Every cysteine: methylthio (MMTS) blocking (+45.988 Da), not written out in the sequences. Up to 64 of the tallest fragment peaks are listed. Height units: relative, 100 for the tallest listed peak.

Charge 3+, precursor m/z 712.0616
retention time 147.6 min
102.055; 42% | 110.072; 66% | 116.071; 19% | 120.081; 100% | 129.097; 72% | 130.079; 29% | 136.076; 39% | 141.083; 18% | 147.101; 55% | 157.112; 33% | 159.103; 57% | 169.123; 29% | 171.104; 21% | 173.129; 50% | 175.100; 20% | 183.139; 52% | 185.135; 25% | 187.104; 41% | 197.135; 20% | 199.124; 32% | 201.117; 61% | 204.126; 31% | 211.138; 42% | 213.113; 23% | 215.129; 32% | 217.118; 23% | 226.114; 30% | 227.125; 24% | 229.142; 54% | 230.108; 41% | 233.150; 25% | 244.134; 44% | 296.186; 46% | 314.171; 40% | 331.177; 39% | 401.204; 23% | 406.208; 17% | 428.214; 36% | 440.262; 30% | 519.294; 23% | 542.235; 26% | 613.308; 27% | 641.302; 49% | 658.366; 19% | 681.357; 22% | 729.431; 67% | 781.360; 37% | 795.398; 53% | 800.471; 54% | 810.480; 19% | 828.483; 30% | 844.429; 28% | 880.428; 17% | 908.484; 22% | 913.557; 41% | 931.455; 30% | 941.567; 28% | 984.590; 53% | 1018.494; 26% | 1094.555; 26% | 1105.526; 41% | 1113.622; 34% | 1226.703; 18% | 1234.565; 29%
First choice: KVLAELSSLVDAINANYVSK (confidence 90%)
Monoisotopic mass: 2133.1681 Da
Mass error: -2.4 ppm
Matched intensity: 14%
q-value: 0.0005
Order taken from the database: K1-S8, D11-A12, A15-K20
Fragment assignments: 102.06 Imm-E; 136.08 Imm-Y; 217.12 y2-NH3; 681.36 y6; 795.40 y7; 810.48 b8-H2O; 828.48 b8; 908.48 y8; 941.57 b9; 1094.56 y10; 1226.70 b12

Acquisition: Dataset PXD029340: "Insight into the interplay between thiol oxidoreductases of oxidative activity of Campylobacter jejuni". Organism: Campylobacter jejuni subsp. jejuni 81116. The sample: strain: 81116; genome: CP000814; material: cells; extract: periplasmic proteins (osmotic shock, TCA precipitation); medium: BHI with 5% fetal bovine serum; time: 16-18 h; setting: microaerobic, 37 °C. Proteolysis: trypsin. Data acquired on Q Exactive.